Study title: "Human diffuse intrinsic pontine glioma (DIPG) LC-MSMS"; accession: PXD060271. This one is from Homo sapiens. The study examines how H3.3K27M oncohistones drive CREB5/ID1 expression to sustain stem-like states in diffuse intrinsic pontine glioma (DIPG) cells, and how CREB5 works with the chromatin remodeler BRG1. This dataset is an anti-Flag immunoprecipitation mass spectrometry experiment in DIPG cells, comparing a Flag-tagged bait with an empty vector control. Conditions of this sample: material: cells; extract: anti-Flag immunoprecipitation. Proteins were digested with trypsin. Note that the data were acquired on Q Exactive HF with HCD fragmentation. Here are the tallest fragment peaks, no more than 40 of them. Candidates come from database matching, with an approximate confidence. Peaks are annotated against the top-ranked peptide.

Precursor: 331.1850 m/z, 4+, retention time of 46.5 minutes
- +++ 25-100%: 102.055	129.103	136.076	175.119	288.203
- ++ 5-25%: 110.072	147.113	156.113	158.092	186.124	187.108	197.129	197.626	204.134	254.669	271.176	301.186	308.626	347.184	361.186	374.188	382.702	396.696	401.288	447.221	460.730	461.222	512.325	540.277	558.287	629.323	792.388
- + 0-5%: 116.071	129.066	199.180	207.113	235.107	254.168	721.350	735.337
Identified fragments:
immonium E 102.055
immonium Y 136.076
y1-NH3+ 158.092
y1+ 175.119
b2+ 186.124
internal-YA-CO 207.113
internal-YA 235.107
y2-NH3+ 271.176
y2+ 288.203
y5++ 301.186
b7++ 396.696
y3+ 401.288
b8++ 461.222
y4-H2O+ 512.325
b5-H2O+ 540.277
b5+ 558.287
b6+ 721.350
b7+ 792.388
Match: GKDKEYAEIIR
Certainty: high
Chemical formula: C58H96N16O19
Theoretical neutral mass: 1320.7038 Da
Mass error: +5.4 ppm
Backbone bonds with an ion: 7 of 10
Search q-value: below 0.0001
Source protein: Ubiquitin-conjugating enzyme E2 R2 (UBE2R2, Q712K3)
Measured neutral mass: 1320.711 Da
Residues the ladder does not order: G1-K2, D3-E5